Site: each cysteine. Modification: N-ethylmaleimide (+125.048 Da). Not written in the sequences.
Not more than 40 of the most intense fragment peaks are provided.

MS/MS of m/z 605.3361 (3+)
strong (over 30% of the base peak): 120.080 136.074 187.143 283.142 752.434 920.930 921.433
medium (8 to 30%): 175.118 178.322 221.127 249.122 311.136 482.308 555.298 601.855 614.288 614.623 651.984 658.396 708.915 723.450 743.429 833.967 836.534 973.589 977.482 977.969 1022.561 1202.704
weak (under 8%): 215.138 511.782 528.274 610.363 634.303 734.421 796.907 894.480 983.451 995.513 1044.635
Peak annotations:
ion	m/z
y1 +R	175.118
y4 +PPI	482.308
y5 +Q	610.363
y6 +L	723.450
y7 +L	836.534
y8 +H	973.589
y9 +A	1044.635
y11 +GT	1202.704
y11++	601.855
y12++ +I	658.396
y13++ +T	708.915
y14++ +S	752.434
y15++ +Y	833.967
b2 +FY	311.136
y14-H2O++	743.429
a2	283.142
TI-CO internal	187.143
TI internal	215.138
immonium F	120.080
immonium Y	136.074
ID: FYSTIGTAHLLQPPIR
Match confidence: 0.65
Other possibilities: FYSTLGTAHLLQPPIR, 0.35
Mass alone cannot separate the I and L versions.
Measured neutral mass: 1812.986 Da

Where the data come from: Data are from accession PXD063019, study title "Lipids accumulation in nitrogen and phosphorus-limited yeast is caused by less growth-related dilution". Organisms in this study: Yarrowia lipolytica and Rhodotorula toruloides. Experimental condition: strain: IFO0880; material: cells; method: label-free data-dependent acquisition, Orbitrap Fusion Lumos. Proteolytic enzyme: trypsin. Fragmentation was carried out by HCD.